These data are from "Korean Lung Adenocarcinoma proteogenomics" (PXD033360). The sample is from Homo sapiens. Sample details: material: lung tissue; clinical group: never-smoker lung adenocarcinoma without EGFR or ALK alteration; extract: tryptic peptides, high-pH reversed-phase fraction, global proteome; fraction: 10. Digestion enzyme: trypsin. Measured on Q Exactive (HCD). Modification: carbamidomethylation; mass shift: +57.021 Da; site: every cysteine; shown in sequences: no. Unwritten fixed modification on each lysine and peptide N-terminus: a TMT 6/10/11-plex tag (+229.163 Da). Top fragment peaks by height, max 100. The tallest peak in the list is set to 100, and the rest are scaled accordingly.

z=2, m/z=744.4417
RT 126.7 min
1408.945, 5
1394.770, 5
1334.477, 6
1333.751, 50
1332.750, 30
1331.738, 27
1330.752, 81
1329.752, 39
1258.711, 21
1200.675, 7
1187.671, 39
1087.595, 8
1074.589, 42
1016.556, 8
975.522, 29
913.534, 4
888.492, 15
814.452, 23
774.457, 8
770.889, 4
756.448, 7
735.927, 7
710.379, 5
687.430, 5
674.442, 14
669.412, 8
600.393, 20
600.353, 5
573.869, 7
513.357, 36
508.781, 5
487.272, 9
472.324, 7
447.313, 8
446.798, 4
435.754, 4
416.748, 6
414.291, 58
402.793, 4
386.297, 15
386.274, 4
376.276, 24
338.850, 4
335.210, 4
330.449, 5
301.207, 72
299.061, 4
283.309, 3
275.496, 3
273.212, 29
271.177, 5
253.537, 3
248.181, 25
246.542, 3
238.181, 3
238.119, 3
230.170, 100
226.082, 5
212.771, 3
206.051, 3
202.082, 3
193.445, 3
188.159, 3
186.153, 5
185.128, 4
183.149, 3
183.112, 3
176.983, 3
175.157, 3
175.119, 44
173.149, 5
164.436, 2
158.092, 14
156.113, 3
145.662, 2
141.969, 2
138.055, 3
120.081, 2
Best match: AIVSSSNQALLR (prob. 99%)
Elemental formula: C61[13C]4H115N18[15N]O20; Precursor mass error: +1.2 ppm; Protein: Serine/threonine-protein kinase ULK3 (ULK3, Q6PHR2); Organism: Homo sapiens; Observed mass: 1486.869 Da; Order taken from the database: none
Fragment ions:
  175.119 y1+ +R
  472.324 y4+ +ALL
  975.522 y9+
  1074.589 y10+ +V
  1187.671 y11+ +I
  301.207 b1+ +A
  414.291 b2+ +I
  513.357 b3+ +V
  600.393 b4+ +S
  687.430 b5+ +S
  774.457 b6+ +S
  888.492 b7+ +N
  1016.556 b8+ +Q
  1087.595 b9+ +A
  1200.675 b10+ +L
  158.092 y1-NH3+
  271.177 y2-NH3+
  669.412 b5-H2O+
  756.448 b6-H2O+
  273.212 a1+
  386.297 a2+
  735.927 precursor-NH3++
  185.128 int(AL)
  202.082 int(SN)
  230.170 whole tag